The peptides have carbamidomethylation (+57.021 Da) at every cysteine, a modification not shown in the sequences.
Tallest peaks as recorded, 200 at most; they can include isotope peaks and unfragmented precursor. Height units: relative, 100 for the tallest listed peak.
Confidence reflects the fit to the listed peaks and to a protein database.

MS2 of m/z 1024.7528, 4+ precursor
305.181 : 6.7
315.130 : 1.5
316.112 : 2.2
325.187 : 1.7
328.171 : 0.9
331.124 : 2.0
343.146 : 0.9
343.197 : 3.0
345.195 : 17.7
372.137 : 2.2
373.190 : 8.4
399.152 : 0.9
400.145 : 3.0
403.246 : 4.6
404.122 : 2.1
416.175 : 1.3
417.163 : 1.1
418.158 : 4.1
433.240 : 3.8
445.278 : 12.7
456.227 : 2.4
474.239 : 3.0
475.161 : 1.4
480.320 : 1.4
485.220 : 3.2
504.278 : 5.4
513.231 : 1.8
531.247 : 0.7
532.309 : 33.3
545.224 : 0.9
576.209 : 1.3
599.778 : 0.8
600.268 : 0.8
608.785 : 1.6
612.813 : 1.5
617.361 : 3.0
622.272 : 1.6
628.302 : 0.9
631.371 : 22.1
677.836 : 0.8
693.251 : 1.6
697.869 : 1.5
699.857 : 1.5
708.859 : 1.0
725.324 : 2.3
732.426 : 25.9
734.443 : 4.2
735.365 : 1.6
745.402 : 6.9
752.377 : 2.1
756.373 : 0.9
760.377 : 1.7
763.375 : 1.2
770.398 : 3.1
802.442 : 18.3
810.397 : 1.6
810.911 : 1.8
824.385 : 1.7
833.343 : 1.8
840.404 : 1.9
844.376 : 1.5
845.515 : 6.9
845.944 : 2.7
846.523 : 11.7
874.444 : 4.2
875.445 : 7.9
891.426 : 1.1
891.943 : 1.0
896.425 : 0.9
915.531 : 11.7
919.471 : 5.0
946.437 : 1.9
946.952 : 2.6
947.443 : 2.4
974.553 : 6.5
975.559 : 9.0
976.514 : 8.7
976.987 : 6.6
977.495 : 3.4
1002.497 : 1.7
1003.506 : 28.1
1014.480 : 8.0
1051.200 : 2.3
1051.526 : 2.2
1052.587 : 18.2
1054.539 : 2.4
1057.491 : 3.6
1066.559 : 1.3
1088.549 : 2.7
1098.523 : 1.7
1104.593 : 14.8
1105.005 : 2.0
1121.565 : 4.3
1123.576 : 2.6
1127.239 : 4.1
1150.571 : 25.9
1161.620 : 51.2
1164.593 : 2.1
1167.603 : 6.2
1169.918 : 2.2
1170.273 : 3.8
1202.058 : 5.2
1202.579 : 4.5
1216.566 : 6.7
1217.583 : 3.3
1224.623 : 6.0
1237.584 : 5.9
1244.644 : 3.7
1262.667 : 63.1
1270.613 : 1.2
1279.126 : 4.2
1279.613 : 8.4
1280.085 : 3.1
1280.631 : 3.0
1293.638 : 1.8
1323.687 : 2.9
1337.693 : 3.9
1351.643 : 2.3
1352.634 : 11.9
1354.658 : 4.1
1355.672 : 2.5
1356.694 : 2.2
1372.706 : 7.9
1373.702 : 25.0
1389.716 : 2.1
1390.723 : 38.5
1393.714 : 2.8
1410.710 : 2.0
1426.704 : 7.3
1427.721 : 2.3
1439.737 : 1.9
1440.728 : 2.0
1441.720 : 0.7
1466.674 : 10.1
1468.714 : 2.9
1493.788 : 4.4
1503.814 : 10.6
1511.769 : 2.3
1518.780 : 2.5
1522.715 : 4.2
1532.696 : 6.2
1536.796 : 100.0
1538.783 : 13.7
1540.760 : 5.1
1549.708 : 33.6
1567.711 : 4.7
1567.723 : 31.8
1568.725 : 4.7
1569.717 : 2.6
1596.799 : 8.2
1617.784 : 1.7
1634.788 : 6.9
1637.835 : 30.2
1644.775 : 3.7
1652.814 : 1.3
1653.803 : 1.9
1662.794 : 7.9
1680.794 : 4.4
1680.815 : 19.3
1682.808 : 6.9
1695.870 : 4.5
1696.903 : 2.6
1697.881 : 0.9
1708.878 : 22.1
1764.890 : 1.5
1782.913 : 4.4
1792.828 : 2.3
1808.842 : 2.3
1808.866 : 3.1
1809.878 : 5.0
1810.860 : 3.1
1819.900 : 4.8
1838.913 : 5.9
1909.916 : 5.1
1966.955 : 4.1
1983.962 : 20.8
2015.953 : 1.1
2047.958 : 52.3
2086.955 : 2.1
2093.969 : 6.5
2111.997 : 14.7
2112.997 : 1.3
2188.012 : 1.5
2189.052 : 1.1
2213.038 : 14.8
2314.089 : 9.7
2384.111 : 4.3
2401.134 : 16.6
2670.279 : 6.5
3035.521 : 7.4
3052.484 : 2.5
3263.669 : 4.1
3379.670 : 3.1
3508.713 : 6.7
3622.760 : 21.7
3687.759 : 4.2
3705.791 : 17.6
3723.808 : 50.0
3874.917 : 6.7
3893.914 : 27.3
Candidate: AMGLTDEDLNRPIIGVSTTCNEATPCNIHLGQLAQSAK
Chance of being right: 99%
Modified residues: only the fixed ones | Formula: C170H283N51O60S3 | Error: -0.1 ppm | Intensity explained: 41% | Cleavages seen: 27 of 37 | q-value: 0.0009 | Measured neutral mass: 4094.982 Da | Order not fixed by the main ion series: A1-M2, G3-L4, E7-D8, L9-N10, P12-I13, C20-N21, C26-I28, G31-Q32, A37-K38
Ion assignments: {"305.181": "y3", "315.130": "int. NEA", "345.195": "a4", "373.190": "b4", "404.122": "int. CNE", "416.175": "int. NEAT", "433.240": "y4", "456.227": "b5-H2O", "474.239": "b5", "475.161": "int. CNEA", "480.320": "int. PIIGV", "485.220": "int. PCNI", "504.278": "y5", "599.778": "b11-H2O(2+)", "600.268": "b11-NH3(2+)", "608.785": "b11(2+)", "617.361": "y6", "735.365": "int. PCNIHL", "760.377": "y14-NH3(2+)", "770.398": "b14(2+)", "802.442": "y8", "810.911": "y15-NH3(2+)", "833.343": "b8", "845.944": "y16-H2O(2+)", "891.943": "b17(2+)", "915.531": "y9", "919.471": "y17(2+)", "1052.587": "y10", "1088.549": "y30(3+)", "1098.523": "y20-NH3(2+)", "1169.918": "y32(3+)", "1216.566": "b11", "1262.667": "y12-NH3", "1270.613": "y24-NH3(2+)", "1279.126": "y24(2+)", "1293.638": "b36(3+)", "1426.704": "b13", "1439.737": "y13", "1440.728": "y27(2+)", "1518.780": "y28(2+)", "1522.715": "b28(2+)", "1536.796": "y14", "1596.799": "b15", "1637.835": "y15", "1695.870": "b16", "1708.878": "y16", "1764.890": "b17-H2O", "1782.913": "b17", "1819.900": "y17-H2O", "1909.916": "y35-H2O(2+)", "2093.969": "y19-H2O", "2111.997": "y19", "2112.997": "y19 M+1", "2213.038": "y20", "2314.089": "y21", "2384.111": "y22-NH3", "2401.134": "y22", "2670.279": "y25", "3263.669": "y30", "3622.760": "y33", "3705.791": "y34-H2O", "3723.808": "y34", "3893.914": "y36"}

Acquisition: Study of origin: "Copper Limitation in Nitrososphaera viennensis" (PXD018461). In terms of species, the sample is from Nitrososphaera viennensis EN76. Experimental condition: strain: EN76; material: cells; treatment: copper limitation (TETA chelator); time: 13 days; extract: TRIzol protein extract. Digest: trypsin. Data were collected on Q Exactive Plus. Fragments with a clear isotope pattern were recalculated as singly charged ions.